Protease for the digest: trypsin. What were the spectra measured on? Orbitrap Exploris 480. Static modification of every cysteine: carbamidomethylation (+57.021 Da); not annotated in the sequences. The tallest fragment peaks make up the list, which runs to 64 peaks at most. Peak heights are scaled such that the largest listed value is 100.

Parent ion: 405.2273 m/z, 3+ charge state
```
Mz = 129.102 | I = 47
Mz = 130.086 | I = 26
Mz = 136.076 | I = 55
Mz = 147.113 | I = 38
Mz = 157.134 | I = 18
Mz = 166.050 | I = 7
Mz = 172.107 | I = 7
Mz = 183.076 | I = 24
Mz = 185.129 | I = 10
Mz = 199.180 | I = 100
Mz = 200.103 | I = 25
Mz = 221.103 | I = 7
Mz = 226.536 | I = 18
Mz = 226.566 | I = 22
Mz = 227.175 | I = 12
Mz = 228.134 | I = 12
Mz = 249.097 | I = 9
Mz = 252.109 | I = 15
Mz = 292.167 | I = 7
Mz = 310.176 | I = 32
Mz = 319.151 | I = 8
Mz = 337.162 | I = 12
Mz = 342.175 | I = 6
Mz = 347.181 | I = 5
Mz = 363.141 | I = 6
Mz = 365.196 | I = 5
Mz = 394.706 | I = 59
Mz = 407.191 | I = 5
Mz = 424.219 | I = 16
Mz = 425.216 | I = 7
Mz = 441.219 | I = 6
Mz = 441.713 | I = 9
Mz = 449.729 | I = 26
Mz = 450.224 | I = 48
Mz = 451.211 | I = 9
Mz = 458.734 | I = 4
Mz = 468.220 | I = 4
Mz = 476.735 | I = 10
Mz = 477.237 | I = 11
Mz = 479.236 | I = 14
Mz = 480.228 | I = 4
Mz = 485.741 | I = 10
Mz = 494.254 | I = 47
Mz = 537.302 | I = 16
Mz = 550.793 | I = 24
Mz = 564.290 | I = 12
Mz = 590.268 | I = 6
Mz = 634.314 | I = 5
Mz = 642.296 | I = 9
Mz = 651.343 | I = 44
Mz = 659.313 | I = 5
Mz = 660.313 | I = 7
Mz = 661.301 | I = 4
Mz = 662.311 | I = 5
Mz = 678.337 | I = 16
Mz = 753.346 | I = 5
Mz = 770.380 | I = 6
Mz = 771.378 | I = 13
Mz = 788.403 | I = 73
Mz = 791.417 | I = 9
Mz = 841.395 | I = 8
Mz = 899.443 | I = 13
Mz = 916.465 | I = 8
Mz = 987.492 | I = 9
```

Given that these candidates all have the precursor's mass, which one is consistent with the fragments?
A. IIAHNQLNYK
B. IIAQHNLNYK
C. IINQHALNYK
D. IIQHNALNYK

The answer is IIAQHNLNYK, option B. Matching b and y ions: 10 for A, 13 for B, 8 for C and 8 for D.

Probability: 0.99
Labelled peaks: y1 at 147.11 | y2 at 310.18 | y3 at 424.22 | y4 at 537.30 | y5 at 651.34 | y6 at 788.40 | y6^2 at 394.71 | y7 at 916.47 | y7^2 at 458.73 | y8 at 987.49 | y8^2 at 494.25 | y9^2 at 550.79 | b2 at 227.18 | y1-18 at 129.10 | y1-17 at 130.09 | y2-18 at 292.17 | y3-17 at 407.19 | y5-17 at 634.31 | y6-17 at 771.38 | y7-17 at 899.44 | y7-17^2 at 450.22 | y8-17^2 at 485.74 | a2 at 199.18 | internal-IA-28 at 157.13 | internal-AQ-28 at 172.11 | internal-IA at 185.13 | internal-AQ at 200.10 | internal-NL at 228.13 | internal-HN at 252.11 | internal-AQH at 337.16 | internal-NLN at 342.18 | internal-HNL at 365.20 | internal-HNLN at 479.24 | imm. Y at 136.08